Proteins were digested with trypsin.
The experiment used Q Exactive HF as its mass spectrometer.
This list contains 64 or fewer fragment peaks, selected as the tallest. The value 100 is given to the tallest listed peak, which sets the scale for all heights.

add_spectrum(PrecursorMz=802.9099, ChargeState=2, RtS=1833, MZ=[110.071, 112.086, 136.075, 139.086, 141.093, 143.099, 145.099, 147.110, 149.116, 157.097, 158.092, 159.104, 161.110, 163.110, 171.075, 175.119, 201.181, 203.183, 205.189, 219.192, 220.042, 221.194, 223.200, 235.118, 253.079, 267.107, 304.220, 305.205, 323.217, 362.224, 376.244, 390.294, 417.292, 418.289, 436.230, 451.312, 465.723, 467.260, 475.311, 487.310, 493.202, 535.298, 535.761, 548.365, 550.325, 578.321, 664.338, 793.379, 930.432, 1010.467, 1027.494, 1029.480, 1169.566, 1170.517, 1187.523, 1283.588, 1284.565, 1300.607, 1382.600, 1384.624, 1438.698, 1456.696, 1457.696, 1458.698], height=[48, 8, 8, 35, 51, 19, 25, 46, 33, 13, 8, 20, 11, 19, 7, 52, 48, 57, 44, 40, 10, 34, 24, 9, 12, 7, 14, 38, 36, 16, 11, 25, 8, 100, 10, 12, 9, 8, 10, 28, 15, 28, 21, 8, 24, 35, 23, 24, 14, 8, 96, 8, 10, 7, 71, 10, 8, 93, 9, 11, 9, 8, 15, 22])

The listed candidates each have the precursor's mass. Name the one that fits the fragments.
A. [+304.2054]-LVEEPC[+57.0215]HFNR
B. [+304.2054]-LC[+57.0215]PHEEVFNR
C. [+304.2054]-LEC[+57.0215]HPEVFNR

Candidate B, [+304.2054]-LC[+57.0215]PHEEVFNR. Matched b and y ions by option: 4 for A, 12 for B and 7 for C.

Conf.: 99%
Explained peaks: y1+ = 175.119 | y3+ = 436.230 | y4+ = 535.298 | y5+ = 664.338 | y6+ = 793.379 | y7+ = 930.432 | y7++ = 465.723 | y8+ = 1027.494 | y9+ = 1187.523 | b1+ = 418.289 | b2+ = 578.321 | b6++ = 535.761 | y1-NH3+ = 158.092 | y8-NH3+ = 1010.467 | y9-NH3+ = 1170.517 | a1+ = 390.294 | a2+ = 550.325 | int(PHEE) = 493.202 | imm. H = 110.071 | imm. R-NH3 = 112.086